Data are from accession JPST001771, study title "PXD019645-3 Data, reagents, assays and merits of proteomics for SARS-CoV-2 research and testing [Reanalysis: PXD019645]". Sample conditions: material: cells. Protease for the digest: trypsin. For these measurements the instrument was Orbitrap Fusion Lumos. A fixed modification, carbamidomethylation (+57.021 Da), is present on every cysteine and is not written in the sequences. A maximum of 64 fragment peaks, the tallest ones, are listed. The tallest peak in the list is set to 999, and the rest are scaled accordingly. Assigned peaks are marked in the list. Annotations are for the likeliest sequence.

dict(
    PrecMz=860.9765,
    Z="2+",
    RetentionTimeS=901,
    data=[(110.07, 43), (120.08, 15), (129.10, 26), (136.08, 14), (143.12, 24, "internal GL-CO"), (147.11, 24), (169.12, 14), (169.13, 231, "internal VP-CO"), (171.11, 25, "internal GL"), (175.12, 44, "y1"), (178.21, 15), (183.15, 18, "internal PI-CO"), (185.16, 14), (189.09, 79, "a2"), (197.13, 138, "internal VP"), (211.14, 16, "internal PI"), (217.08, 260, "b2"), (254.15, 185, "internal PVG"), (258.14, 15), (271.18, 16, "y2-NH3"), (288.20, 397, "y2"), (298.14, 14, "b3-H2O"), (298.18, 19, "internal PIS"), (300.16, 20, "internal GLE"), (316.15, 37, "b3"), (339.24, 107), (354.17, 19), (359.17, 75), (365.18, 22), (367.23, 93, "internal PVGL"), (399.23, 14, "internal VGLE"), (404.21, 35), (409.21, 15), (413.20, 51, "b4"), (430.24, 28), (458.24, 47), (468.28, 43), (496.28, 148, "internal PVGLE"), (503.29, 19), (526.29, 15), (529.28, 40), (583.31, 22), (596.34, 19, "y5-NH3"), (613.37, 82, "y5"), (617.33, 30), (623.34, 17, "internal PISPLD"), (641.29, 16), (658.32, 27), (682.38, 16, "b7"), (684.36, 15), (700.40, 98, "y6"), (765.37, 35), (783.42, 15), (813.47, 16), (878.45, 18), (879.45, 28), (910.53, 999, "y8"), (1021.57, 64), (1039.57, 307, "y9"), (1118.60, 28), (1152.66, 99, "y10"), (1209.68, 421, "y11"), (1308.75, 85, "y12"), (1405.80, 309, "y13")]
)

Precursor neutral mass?
Take the m/z, subtract 1.00728, multiply what remains by 2, and you get 1719.938 Da.

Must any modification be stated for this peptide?
No.

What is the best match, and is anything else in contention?
SEVPVGLEPISPLDLR - 0.99

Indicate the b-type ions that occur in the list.
b2, b3, b4 and b7.

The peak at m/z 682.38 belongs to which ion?
You are looking at b7 at m/z 682.38, which corresponds to the first 7 residues (SEVPVGL), charge 1+.